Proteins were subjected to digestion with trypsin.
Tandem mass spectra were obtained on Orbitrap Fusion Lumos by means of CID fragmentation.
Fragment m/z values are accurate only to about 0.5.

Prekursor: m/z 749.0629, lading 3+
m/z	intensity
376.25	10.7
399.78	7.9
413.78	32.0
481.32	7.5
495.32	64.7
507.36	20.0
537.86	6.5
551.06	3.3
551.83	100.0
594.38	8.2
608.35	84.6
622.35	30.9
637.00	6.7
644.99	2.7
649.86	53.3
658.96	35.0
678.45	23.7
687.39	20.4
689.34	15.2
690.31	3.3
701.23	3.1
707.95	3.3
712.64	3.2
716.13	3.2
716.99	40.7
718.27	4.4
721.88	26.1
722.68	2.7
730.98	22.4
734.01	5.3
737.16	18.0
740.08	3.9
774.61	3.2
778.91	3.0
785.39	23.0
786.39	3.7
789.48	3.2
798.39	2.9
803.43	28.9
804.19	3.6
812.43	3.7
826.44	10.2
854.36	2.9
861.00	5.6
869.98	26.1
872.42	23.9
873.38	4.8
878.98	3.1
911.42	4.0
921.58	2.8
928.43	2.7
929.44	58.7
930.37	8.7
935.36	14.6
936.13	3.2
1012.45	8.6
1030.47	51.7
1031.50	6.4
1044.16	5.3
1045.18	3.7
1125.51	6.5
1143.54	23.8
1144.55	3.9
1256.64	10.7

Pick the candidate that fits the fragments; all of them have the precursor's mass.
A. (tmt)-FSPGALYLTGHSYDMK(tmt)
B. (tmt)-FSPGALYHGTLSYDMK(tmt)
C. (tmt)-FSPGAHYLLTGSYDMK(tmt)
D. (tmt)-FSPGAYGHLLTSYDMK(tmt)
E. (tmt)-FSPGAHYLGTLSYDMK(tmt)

C, (tmt)-FSPGAHYLLTGSYDMK(tmt). The b and y ions that match come to 13 for A, 15 for B, 22 for C, 13 for D and 18 for E.

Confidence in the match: 99%
Marked peaks: 376.25 (y1) | 507.36 (y2) | 622.35 (y3) | 785.39 (y4) | 872.42 (y5) | 929.44 (y6) | 1030.47 (y7) | 1143.54 (y8) | 1256.64 (y9) | 778.91 (y11^2) | 689.34 (b5) | 826.44 (b6) | 413.78 (b6^2) | 495.32 (b7^2) | 551.83 (b8^2) | 608.35 (b9^2) | 658.96 (b10^2) | 687.39 (b11^2) | 730.98 (b12^2) | 812.43 (b13^2) | 869.98 (b14^2) | 854.36 (y5-H2O) | 911.42 (y6-H2O) | 1012.45 (y7-H2O) | 1125.51 (y8-H2O) | 649.86 (b10-H2O^2) | 678.45 (b11-H2O^2) | 721.88 (b12-H2O^2) | 803.43 (b13-H2O^2) | 798.39 (a6) | 935.36 (b15^2 or y15^2) | 690.31 (b5 M+1) | 786.39 (y4 M+1) | 873.38 (y5 M+1) | 930.37 (y6 M+1) | 1031.50 (y7 M+1) | 1144.55 (y8 M+1)